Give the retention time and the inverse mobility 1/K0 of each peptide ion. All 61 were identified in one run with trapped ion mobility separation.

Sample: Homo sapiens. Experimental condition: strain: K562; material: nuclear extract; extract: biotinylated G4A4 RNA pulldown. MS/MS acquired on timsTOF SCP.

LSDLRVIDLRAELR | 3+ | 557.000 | 28.4 min | 0.830
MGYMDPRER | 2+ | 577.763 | 15.0 min | 0.890
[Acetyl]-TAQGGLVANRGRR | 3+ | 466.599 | 11.7 min | 0.746
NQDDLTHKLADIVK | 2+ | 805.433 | 25.9 min | 1.046
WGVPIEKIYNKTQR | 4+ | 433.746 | 23.4 min | 0.788
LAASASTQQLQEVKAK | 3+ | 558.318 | 15.1 min | 0.841
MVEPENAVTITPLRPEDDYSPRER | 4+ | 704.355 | 24.7 min | 0.953
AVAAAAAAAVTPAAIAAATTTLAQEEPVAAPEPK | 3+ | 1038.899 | 41.9 min | 1.248
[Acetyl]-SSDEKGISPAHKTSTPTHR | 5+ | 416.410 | 7.6 min | 0.724
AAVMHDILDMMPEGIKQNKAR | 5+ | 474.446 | 29.5 min | 0.784
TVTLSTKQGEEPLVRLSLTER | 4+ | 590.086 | 26.2 min | 0.889
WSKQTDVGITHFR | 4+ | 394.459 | 17.7 min | 0.752
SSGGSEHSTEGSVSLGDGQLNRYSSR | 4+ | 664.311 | 17.3 min | 0.916
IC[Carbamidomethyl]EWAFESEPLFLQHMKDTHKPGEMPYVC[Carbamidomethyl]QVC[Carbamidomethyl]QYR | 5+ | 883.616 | 33.7 min | 1.019
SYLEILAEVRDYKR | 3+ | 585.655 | 32.5 min | 0.855
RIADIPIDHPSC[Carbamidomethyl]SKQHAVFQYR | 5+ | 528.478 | 18.5 min | 0.883
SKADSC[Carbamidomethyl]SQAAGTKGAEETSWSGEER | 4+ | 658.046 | 13.0 min | 0.917
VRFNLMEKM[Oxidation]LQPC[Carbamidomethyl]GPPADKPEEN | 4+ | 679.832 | 23.5 min | 0.818
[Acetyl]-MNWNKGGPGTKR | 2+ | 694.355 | 16.1 min | 0.969
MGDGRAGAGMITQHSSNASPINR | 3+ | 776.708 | 15.5 min | 0.949
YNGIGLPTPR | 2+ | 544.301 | 35.0 min | 0.832
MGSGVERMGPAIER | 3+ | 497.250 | 16.8 min | 0.814
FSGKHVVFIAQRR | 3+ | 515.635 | 13.4 min | 0.816
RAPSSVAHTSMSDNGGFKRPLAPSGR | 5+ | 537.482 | 13.8 min | 0.891
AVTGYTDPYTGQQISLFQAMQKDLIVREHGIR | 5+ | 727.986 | 36.7 min | 0.953
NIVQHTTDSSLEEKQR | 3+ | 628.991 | 12.1 min | 0.894
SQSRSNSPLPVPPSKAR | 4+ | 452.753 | 12.1 min | 0.802
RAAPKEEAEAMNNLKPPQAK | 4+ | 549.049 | 15.2 min | 0.893
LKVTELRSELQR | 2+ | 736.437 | 19.0 min | 1.040
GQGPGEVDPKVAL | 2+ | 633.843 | 22.3 min | 0.929
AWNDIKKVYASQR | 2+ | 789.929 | 18.4 min | 1.046
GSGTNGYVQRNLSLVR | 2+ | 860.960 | 20.7 min | 1.091
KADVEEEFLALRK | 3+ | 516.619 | 25.0 min | 0.796
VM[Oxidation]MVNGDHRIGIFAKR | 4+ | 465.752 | 17.9 min | 0.790
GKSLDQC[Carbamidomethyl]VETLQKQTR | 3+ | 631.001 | 17.6 min | 0.890
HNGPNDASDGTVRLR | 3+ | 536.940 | 10.9 min | 0.838
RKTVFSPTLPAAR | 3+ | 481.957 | 16.8 min | 0.843
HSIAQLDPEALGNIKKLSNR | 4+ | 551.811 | 24.7 min | 0.821
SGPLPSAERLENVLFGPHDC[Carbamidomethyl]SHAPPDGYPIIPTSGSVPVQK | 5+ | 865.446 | 36.4 min | 1.093
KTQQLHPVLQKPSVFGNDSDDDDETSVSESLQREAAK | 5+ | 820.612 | 23.3 min | 1.064
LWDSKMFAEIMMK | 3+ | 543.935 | 39.4 min | 0.800
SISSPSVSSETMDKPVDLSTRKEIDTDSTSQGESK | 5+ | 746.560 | 19.3 min | 0.953
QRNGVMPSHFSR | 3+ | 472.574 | 12.0 min | 0.788
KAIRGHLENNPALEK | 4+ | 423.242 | 9.7 min | 0.721
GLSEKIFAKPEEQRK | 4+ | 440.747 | 14.9 min | 0.744
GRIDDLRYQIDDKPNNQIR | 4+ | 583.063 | 19.1 min | 0.884
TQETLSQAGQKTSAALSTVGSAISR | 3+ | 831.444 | 28.4 min | 1.110
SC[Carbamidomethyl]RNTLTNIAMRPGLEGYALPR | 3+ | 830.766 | 27.3 min | 1.031
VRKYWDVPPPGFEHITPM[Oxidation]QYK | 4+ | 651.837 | 24.4 min | 0.937
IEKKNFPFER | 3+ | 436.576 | 16.4 min | 0.723
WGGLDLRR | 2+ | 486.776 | 21.4 min | 0.824
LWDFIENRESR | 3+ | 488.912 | 28.4 min | 0.778
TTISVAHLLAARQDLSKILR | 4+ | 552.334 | 33.5 min | 0.844
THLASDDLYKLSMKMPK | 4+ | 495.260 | 24.4 min | 0.801
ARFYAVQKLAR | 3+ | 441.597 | 16.0 min | 0.787
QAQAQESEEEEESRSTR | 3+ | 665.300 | 9.0 min | 0.892
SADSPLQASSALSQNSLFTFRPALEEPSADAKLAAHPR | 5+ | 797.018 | 32.9 min | 1.084
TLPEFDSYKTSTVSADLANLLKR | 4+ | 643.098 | 37.8 min | 0.922
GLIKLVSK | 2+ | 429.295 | 18.0 min | 0.781
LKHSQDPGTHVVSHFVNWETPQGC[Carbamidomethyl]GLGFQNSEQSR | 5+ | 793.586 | 25.3 min | 1.034
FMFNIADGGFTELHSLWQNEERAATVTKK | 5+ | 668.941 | 41.7 min | 0.874